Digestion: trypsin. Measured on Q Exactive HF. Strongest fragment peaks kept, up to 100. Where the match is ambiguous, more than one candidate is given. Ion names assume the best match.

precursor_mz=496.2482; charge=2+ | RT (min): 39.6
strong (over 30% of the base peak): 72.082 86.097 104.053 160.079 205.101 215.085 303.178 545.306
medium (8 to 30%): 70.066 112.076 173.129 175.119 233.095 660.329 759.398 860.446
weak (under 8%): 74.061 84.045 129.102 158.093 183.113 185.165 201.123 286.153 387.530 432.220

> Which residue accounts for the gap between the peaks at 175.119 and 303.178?
Observed 128.059, residue mass 128.059, matched to glutamine (Q).

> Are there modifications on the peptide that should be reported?
No, there is none to report.

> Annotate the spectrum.
y1 +R = 175.119 | y2 +Q = 303.178 | y3 +E = 432.220 | y4 +L = 545.306 | y5 +D = 660.329 | y6 +V = 759.398 | y7 +T = 860.446 | b2 +MT = 233.095 | y1-17 = 158.093 | y2-17 = 286.153 | b2-18 = 215.085 | a2 = 205.101 | int. TV-28 = 173.129 | int. TV-18 = 183.113 | int. TV = 201.123 | imm. V = 72.082 | imm. T = 74.061 | imm. E-18 = 84.045 | imm. L/I = 86.097 | imm. M = 104.053

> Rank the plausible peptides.
MTVDLEQR
Conf.: firm, 99%

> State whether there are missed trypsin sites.
Zero.

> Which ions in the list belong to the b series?
b2.